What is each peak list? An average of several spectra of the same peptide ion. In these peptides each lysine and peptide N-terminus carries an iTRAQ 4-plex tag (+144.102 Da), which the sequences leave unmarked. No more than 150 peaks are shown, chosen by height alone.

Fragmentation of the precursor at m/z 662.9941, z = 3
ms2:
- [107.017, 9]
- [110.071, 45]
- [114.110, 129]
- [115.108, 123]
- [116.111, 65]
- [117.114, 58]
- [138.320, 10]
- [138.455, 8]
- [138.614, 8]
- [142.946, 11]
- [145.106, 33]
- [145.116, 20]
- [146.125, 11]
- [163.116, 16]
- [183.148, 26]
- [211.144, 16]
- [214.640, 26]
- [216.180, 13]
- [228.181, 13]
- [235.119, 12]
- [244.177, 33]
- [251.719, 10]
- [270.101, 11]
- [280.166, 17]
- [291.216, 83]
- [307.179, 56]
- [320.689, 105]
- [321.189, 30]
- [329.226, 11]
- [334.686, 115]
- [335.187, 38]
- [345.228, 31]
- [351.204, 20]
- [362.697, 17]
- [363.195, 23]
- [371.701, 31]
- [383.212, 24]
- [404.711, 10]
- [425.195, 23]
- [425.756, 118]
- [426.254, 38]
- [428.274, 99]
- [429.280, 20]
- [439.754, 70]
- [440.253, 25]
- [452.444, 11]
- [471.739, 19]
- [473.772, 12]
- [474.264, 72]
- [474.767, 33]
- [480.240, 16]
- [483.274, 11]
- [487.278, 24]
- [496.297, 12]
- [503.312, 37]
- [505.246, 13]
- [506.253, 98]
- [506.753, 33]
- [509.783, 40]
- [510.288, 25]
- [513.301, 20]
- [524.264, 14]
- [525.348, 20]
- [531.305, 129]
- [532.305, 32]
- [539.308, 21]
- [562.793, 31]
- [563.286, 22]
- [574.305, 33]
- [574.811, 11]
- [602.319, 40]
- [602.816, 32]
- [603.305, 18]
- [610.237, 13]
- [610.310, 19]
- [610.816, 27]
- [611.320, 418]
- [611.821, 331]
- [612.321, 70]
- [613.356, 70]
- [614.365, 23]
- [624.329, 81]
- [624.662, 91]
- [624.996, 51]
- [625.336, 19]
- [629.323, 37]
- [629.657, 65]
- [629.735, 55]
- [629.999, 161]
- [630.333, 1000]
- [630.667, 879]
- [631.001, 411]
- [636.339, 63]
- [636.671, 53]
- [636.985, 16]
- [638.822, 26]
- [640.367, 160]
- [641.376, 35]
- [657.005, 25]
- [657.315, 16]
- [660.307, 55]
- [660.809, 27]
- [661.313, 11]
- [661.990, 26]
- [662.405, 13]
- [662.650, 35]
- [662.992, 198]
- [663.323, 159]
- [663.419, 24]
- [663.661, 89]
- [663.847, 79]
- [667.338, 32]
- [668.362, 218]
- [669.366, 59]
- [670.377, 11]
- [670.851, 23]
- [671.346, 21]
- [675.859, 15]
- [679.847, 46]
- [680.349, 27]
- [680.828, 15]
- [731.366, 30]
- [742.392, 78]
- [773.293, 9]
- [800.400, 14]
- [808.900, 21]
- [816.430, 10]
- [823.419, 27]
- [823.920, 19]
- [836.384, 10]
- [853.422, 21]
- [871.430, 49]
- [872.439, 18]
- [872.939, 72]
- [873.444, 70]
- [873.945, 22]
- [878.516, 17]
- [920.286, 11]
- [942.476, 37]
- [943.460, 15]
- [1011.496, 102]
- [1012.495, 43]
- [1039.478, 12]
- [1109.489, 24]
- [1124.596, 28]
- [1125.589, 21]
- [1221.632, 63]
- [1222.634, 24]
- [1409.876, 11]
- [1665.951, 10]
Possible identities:
- VTWHPLS(ph)AEEGQHK, probability 99%
Molecular formula: C80[13C]6H132N23[15N]2O27P
Theoretical neutral mass: 1985.9604 Da
From protein: Collagen alpha-1(XIV) chain (Col14a1, Q80X19)
Protein positions: 643-656
Taxon: Mus musculus
What each peak is:
imm(H): 110.071
reporter: 114.110
reporter: 115.108
reporter: 116.111
reporter: 117.114
cleaved tag: 145.106
internal PL-CO: 183.148
internal PL: 211.144
y2²⁺: 214.640
a1: 216.180
internal HP: 235.119
b1: 244.177
y1: 291.216
y4²⁺: 307.179
b4²⁺: 334.686
b4²⁺ iso1: 335.187
b2: 345.228
y5-H2O²⁺: 362.697
y5-NH3²⁺: 363.195
y5²⁺: 371.701
b5²⁺: 383.212
internal TWH: 425.195
y2: 428.274
y2 iso1: 429.280
b6²⁺: 439.754
b6²⁺ iso1: 440.253
y7²⁺: 471.739
b7-H3PO4²⁺: 474.264
b7-H3PO4²⁺ iso1: 474.767
a3: 503.312
y8-H3PO4²⁺: 506.253
y8-H3PO4²⁺ iso1: 506.753
b8-H3PO4²⁺: 509.783
b8-H3PO4²⁺ iso1: 510.288
b3-H2O: 513.301
b3: 531.305
b3 iso1: 532.305
y3-NH3: 539.308
y9-H3PO4²⁺: 562.793
y9-H3PO4²⁺ iso1: 563.286
b9-H3PO4²⁺: 574.305
b9-H3PO4²⁺ iso1: 574.811
y10-H3PO4²⁺: 611.320
y10-H3PO4²⁺ iso1: 611.821
y10-H3PO4²⁺ iso2: 612.321
y4: 613.356
y4 iso1: 614.365
precursor-H3PO4³⁺: 630.333
precursor-H3PO4³⁺ iso1: 630.667
precursor-H3PO4³⁺ iso2: 631.001
b10-H3PO4²⁺: 638.822
a4: 640.367
a4 iso1: 641.376
precursor-NH3³⁺: 657.315
y10²⁺: 660.307
y10²⁺ iso1: 660.809
y10²⁺ iso2: 661.313
precursor³⁺: 662.992
precursor³⁺ iso1: 663.323
precursor³⁺ iso2: 663.661
b11-H3PO4²⁺: 667.338
b4: 668.362
b4 iso1: 669.366
b4 iso2: 670.377
y11-H3PO4²⁺: 679.847
y11-H3PO4²⁺ iso1: 680.349
b12-H3PO4²⁺: 731.366
y5: 742.392
y13-H3PO4²⁺: 823.419
y13-H3PO4²⁺ iso1: 823.920
y6-H2O: 853.422
y6: 871.430
y6 iso1: 872.439
b6: 878.516
y7: 942.476
y8-H3PO4: 1011.496
y8-H3PO4 iso1: 1012.495
y8: 1109.489
y9-H3PO4: 1124.596
y9-H3PO4 iso1: 1125.589
y10-H3PO4: 1221.632
y10-H3PO4 iso1: 1222.634

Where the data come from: The biological source of the sample is Mus musculus. Frag. method: HCD.